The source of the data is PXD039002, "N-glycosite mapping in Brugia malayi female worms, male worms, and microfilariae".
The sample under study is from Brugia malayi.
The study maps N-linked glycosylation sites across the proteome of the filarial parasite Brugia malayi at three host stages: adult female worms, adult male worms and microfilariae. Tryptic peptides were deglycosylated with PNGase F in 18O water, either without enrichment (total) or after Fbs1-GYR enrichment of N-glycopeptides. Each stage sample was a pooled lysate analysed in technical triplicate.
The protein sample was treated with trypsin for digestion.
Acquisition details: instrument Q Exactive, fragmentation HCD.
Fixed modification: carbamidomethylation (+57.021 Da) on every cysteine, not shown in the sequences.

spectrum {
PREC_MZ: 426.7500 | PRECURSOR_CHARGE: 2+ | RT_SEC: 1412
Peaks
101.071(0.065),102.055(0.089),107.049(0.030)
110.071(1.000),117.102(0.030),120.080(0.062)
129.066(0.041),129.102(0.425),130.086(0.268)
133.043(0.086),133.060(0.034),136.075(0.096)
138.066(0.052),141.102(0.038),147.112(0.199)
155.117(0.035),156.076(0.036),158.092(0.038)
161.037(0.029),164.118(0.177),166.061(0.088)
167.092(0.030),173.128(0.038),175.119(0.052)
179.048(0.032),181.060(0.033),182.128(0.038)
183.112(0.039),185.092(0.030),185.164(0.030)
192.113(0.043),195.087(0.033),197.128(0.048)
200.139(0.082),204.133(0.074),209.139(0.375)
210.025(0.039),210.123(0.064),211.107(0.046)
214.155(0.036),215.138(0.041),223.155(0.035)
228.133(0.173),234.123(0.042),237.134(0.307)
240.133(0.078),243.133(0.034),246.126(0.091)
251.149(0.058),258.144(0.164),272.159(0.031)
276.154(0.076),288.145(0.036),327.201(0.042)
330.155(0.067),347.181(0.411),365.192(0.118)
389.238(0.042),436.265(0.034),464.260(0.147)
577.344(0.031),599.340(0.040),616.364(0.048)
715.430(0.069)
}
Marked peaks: y(1) 147.112 | y(2) 276.154 | y(3) 389.238 | y(5) 616.364 | y(6) 715.430 | b(2) 237.134 | b(3) 365.192 | b(4) 464.260 | b(5) 577.344 | y(1)-H2O 129.102 | y(1)-NH3 130.086 | y(2)-H2O 258.144 | y(5)-NH3 599.340 | b(3)-H2O 347.181 | a(2) 209.139 | a(4) 436.265 | int. VQ-CO 200.139 | int. LE-CO 215.138 | int. VQ 228.133 | int. LE 243.133 | int. VQV 327.201 | Q immonium 101.071 | E immonium 102.055 | H immonium 110.071
Call: HVQVLEK
Reliability: confident, 99%
Other possibilities: -
Chemical formula: C38H65N11O11
Precursor mass error: -1.2 ppm
Bonds covered: 6 of 6
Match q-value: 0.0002